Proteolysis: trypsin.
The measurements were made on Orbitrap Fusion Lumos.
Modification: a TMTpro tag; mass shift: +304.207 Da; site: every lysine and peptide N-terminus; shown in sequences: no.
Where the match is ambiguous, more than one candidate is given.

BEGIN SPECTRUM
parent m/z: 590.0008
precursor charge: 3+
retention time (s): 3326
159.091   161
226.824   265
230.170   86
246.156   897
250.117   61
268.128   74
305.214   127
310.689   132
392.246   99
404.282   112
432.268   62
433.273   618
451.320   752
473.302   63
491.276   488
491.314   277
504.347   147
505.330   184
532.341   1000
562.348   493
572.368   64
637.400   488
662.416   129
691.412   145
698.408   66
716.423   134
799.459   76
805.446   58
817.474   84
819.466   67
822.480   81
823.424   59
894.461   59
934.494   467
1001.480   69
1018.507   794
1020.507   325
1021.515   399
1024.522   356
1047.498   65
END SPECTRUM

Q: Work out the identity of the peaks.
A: 451.320 [y1]; 637.400 [y2]; 822.480 [y4]; 433.273 [b1]; 532.341 [b2]; 716.423 [b4]; 817.474 [b5]; 310.689 [y2-NH3++]; 805.446 [y4-NH3]; 934.494 [y5-NH3]; 799.459 [b5-H2O]; 504.347 [a2]; 159.091 [W immonium]; 305.214 [cleaved tag]

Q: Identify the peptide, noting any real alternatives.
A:
- QVPSTEGQWK - 99%

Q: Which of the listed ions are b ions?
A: b1, b2, b4 and b5.

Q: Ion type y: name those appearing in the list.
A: y1, y2 and y4.

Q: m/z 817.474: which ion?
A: The peak at m/z 817.474 belongs to b5, i.e. the first 5 residues (QVPST), charge 1+.